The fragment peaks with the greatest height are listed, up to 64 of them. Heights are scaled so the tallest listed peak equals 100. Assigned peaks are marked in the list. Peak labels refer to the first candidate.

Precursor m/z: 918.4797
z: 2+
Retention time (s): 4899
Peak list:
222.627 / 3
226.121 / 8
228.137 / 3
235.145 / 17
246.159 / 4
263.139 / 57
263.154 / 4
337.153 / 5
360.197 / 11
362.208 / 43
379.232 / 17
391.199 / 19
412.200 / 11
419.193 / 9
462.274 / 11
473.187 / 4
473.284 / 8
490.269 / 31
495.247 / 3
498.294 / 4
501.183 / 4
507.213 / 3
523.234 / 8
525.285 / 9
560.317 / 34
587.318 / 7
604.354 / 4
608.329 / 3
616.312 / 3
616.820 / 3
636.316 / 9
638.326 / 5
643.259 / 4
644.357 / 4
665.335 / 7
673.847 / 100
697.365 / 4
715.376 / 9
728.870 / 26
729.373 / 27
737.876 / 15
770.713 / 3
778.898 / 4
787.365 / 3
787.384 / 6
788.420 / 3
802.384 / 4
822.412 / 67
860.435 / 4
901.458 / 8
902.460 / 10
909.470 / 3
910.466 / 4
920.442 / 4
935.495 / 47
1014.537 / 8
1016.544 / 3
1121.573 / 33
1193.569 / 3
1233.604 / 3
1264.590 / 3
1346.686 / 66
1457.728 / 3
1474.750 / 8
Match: unassigned
Measured neutral mass: 1834.945 Da

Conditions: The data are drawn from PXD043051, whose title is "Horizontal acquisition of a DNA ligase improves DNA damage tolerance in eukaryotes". Species sampled: Adineta vaga. Experimental condition: material: whole animal soluble protein extract. The protease here was trypsin. These spectra were measured on timsTOF Pro.